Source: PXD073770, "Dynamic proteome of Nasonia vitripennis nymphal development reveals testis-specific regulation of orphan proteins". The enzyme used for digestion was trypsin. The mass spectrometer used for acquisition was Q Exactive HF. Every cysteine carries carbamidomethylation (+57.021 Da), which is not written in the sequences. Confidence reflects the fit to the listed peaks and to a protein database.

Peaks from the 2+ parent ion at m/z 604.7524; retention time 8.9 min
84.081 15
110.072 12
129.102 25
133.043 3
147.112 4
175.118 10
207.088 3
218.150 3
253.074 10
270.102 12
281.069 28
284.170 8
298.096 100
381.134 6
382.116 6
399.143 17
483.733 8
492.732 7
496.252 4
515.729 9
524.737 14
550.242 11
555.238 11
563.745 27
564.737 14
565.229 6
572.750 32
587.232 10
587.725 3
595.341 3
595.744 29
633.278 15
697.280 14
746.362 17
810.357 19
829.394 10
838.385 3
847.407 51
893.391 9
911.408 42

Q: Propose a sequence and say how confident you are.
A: {"CHTIM[Oxidation]NCTR": 0.99}

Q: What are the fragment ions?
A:
- 110.072: immonium H
- 133.043: a1
- 175.118: y1
- 270.102: a2
- 298.096: b2
- 381.134: b3-H2O
- 399.143: b3
- 515.729: y8-H2O^2
- 524.737: y8^2
- 550.242: y4
- 572.750: parent-CH4SO^2
- 595.744: parent-H2O^2
- 633.278: y5-CH4SO
- 697.280: y5
- 746.362: y6-CH4SO
- 810.357: y6
- 847.407: y7-CH4SO
- 893.391: y7-H2O
- 911.408: y7

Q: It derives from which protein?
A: Succinate dehydrogenase [ubiquinone] iron-sulfur subunit, mitochondrial (A0A7M6URY8), residues 240 to 248; number of other genes with the same peptide: 4.

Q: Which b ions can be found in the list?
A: b2 and b3.

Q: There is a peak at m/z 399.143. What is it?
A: What appears at m/z 399.143 is b3, namely the first 3 residues (CHT), charge 1+.